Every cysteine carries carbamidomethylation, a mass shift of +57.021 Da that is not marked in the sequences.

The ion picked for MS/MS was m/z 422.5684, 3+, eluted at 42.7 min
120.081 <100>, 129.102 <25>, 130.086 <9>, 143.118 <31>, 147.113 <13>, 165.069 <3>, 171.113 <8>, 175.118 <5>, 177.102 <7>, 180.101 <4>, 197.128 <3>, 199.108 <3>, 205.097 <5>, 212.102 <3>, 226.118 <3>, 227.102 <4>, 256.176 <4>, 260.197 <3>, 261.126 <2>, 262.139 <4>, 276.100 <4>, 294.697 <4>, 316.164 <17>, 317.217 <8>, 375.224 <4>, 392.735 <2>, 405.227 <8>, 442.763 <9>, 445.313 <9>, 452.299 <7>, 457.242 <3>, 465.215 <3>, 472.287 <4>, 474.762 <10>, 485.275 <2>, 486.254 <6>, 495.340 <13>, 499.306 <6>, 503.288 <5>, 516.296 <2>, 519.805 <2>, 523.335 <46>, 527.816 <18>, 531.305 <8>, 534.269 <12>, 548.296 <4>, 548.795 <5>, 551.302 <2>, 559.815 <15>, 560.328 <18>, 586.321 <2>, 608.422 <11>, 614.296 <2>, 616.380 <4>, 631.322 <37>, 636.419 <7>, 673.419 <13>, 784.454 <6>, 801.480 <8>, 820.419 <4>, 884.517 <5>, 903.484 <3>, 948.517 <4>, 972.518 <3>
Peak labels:
147.113: y1 +K
262.139: y2 +D
375.224: y3 +L
820.419: y7
548.296: y9++ +KF
171.113: b2 +GL
616.380: b6
129.102: y1-H2O
130.086: y1-NH3
485.275: y4-H2O
486.254: y4-NH3
586.321: y5-CH4SO
516.296: y9-CH4SO++
143.118: a2
465.215: internal FGLM[Oxidation]
120.081: immonium F
548.795: y9++ M+1
Candidate: GLKFGLM[Oxidation]QLDK - 85% / GLFKGLM[Oxidation]QLDK - 15%
Two adjacent residues could be the other way round.
Modifications: oxidation on M7
Molecular formula: C57H96N14O16S
Theoretical neutral mass: 1264.6849 Da
Protein: Lysozyme g-like protein 2 (LYG2, Q86SG7)
Position in protein: 120-130
Neutral mass: 1264.683 Da
Another precursor seems to contribute: RVPVALPEMVR (3+, m/z 422.92): y1 175.118, b2 256.176, y3 405.227, b4 452.299, b5 523.335, y4 534.269, y5 631.322, b6 636.419

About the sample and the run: Taxon: Homo sapiens. The peptides come from proteins digested with trypsin. MS2 fragmentation method: HCD.